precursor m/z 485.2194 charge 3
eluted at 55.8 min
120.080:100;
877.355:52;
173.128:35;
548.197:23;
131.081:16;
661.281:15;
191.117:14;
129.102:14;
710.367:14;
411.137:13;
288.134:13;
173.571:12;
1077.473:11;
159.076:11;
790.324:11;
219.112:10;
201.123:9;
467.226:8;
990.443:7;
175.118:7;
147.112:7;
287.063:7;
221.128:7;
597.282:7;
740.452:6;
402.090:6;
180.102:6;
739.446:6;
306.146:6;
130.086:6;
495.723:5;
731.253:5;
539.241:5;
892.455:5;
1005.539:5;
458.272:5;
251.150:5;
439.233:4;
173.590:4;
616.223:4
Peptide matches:
- GTFASLSELHC(+45.99)DK: confident
Theoretical neutral mass: 1452.6377 Da | Share of listed intensity explained: 81% | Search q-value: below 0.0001 | Order not shown by the fragments: G1-T2, C11-D12
Peak identities: 120.080 (immonium F) | 877.355 (y7) | 173.128 (internal SL-CO) | 548.197 (y4) | 131.081 (a2) | 661.281 (y5) | 191.117 (internal FA-CO) | 129.102 (y1-H2O) | 411.137 (y3) | 288.134 (b3-H2O) | 1077.473 (y9) | 159.076 (b2) | 790.324 (y6) | 219.112 (internal FA) | 201.123 (internal SL) | 467.226 (internal SELH) | 990.443 (y8) | 147.112 (y1) | 287.063 (internal HC(+45.99)) | 402.090 (internal HC(+45.99)D) | 306.146 (b3) | 130.086 (y1-NH3) | 495.723 (y8++) | 539.241 (y9++) | 251.150 (internal LH)

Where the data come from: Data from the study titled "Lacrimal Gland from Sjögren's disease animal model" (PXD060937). Organism(s): Mus musculus. Lacrimal glands lysed in 8 M urea buffer, sonicated; 200 µg protein digested with trypsin/Lys-C on S-Trap; nanoLC (C18, 120 min gradient) on Orbitrap Fusion, DDA top-20 HCD, label-free quantitation. Conditions of this sample: material: lacrimal gland; strain: BALB/c; health: healthy control; time: 38 weeks of age; extract: urea lysate, S-Trap tryptic digest. The digest was prepared with trypsin. Spectra were acquired by HCD fragmentation; the instrument was Orbitrap Fusion ETD.